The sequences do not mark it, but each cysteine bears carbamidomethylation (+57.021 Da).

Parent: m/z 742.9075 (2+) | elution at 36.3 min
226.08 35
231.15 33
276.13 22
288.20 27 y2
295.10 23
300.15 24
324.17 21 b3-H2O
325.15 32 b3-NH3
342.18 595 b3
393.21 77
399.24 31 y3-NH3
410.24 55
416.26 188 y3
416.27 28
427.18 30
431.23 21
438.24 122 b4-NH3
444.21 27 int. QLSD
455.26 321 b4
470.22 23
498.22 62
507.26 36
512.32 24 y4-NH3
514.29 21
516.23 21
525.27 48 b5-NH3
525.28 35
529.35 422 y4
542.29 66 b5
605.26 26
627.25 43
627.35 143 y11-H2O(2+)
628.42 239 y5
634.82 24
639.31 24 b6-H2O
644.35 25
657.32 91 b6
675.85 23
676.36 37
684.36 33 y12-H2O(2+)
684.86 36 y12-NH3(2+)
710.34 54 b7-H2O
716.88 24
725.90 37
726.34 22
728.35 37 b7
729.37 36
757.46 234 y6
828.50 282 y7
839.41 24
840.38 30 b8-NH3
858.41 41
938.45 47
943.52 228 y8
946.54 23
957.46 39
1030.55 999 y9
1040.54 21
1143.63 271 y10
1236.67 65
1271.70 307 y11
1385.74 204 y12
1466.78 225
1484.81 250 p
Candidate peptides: {"VNQLSDAEVLQIR": 0.99}
Formula: C63H109N19O22; Precursor error: +0.7 ppm; Backbone bonds with an ion: 11 of 12; Protein's organism: Brucella abortus; Neutral mass: 1483.800 Da

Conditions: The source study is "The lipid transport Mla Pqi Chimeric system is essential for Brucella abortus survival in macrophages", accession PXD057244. Sample: Brucella abortus. Digestion of the proteins employed trypsin. Data were collected on timsTOF Pro.